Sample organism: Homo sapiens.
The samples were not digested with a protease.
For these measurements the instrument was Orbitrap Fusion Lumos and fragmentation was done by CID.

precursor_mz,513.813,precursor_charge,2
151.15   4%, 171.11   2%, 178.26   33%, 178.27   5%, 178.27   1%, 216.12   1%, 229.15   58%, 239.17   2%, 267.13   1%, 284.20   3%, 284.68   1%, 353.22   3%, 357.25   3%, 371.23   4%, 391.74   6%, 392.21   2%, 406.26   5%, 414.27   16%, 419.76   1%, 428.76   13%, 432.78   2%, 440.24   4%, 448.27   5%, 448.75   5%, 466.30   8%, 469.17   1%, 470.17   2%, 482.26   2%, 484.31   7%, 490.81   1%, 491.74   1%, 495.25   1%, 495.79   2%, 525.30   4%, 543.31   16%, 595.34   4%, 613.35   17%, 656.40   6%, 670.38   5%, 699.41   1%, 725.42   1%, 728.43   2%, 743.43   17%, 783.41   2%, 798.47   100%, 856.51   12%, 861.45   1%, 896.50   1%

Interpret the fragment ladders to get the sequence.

Charge 2+ and m/z 513.813 put the neutral mass of the precursor at 1025.611 Da.

Beginning at water plus a proton (19.018), read the y ions from the C-terminus:
y2 229.15: +210.13 = perhaps L/I + P (order unknown)
y3 357.25: +128.10 = K
y4 414.27: +57.02 = G
y5 543.31: +129.04 = E
y6 656.40: +113.09 = L/I
y7 743.43: +87.03 = S
y8 856.51: +113.08 = L/I
End of the y ladder to MH+: 170.11 = perhaps A + V, or G + L/I (order unknown)

Stepping through the b ions from the N-terminus, beginning from a proton (1.007):
b2 171.11: +170.10 = perhaps A + V, or G + L/I (order unknown)
b3 284.20: +113.09 = L/I
b4 371.23: +87.03 = S
b5 484.31: +113.08 = L/I
b6 613.35: +129.04 = E
b7 670.38: +57.03 = G
b8 798.47: +128.09 = K
Last b -> MH+ - H2O (whole peptide): 210.14 = perhaps L/I + P (order unknown)

Putting the steps together: [gap 170.10]LSLEGK[gap 210.13]. This is not a full sequence. I and L are not distinguished.

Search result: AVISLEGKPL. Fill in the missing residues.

AV accounts for the 170.10 gap (calc. 170.106).
PL accounts for the 210.13 gap (calc. 210.137).
Its calculated mass is 1025.612 Da, and the precursor gives 1025.611.

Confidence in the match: firm
Peak labels: b2 at 171.11; y2 at 229.15; b3 at 284.20; b4-H2O at 353.22; y3 at 357.25; b4 at 371.23; y4 at 414.27; y8-H2O++ at 419.76; y8++ at 428.76; b9++ at 448.27; b5-H2O at 466.30; b5 at 484.31; y5-H2O at 525.30; y5 at 543.31; b6-H2O at 595.34; b6 at 613.35; y6 at 656.40; b7 at 670.38; y7-H2O at 725.42; y7 at 743.43; b8 at 798.47; y8 at 856.51